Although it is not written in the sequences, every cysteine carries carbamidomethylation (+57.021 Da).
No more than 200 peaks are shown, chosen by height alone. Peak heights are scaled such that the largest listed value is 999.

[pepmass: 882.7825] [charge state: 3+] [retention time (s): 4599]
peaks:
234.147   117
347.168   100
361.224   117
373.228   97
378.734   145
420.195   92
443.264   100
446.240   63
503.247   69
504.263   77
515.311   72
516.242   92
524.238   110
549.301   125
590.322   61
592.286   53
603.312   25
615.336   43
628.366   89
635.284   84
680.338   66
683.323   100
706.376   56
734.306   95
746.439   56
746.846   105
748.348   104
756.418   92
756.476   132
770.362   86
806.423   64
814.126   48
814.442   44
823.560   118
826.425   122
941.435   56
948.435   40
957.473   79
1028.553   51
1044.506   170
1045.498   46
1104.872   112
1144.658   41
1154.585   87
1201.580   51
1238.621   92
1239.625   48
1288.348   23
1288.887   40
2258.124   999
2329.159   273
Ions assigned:
234.147  y2 +SK
615.336  y5 +LMH
1044.506  y18++
2258.124  y20 +GL
2329.159  y21 +A
1238.621  y22++ +F
446.240  b5
Assignment: VAFAGLDVFESEPKPEMAILMHSK (90%)
Chemical formula: C120H188N28O35S2
Monoisotopic mass: 2645.3233 Da
Precursor error: +0.9 ppm
Matched intensity: 34%

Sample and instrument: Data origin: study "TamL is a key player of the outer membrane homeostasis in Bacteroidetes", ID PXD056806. In terms of species, the sample is from Flavobacterium johnsoniae. Experimental condition: medium: CYE medium. Proteins were proteolysed with trypsin. Instrument of acquisition: timsTOF Pro.